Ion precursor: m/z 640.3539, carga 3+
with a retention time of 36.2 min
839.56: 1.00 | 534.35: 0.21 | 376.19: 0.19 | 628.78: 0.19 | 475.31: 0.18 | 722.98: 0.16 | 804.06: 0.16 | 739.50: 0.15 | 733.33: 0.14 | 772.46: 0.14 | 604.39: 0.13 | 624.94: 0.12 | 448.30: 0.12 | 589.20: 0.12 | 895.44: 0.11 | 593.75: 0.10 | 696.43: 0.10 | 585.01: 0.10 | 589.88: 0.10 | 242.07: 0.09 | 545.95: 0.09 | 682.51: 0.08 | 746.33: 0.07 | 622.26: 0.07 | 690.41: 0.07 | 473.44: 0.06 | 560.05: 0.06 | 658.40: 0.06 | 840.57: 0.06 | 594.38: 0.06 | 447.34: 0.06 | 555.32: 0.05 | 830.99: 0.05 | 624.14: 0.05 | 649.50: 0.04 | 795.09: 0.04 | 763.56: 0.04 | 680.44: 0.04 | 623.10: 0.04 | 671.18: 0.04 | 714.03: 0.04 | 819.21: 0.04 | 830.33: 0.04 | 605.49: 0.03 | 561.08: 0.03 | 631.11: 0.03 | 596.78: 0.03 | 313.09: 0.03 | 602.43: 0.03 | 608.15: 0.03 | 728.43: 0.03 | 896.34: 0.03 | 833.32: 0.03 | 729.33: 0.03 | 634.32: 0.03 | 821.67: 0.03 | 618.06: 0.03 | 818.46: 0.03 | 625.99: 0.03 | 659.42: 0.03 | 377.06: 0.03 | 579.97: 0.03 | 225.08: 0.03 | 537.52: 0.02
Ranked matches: {"LQAENDASK(tmt)EEVK(tmt)": "99%"}
PTMs: a TMT 6/10/11-plex tag on K9 and a TMT 6/10/11-plex tag on K13
Chemical formula: C76[13C]8H141N19[15N]2O29
Theoretical neutral mass: 1918.0413 Da
Error: -0.8 ppm
Explained intensity: 56%
Residues whose order the peaks leave open: L1-Q2
Fragment ions: 225.08 b2-17 | 242.07 b2 | 313.09 b3 | 376.19 y1 | 377.06 y1 isotope | 475.31 y2 | 545.95 y5^2+ | 589.20 y6^2+ | 593.75 b9^2+ | 604.39 y3 | 605.49 y3 isotope | 624.94 y7^2+ | 658.40 b10^2+ | 671.18 b6 | 682.51 y8^2+ | 722.98 b11^2+ | 733.33 y4 | 739.50 y9^2+ | 772.46 b12^2+ | 804.06 y10^2+ | 839.56 y11^2+

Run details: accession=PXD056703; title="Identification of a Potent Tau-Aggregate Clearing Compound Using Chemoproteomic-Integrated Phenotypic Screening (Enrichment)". Organism(s): Homo sapiens. Recorded for this sample: strain: SH-SY5Y; material: cell lysate; extract: streptavidin enrichment of probe-labelled proteins. The peptides result from digestion with trypsin. Setup: Orbitrap Fusion Lumos, CID. Low-resolution MS/MS; allow 0.5 m/z on fragment masses.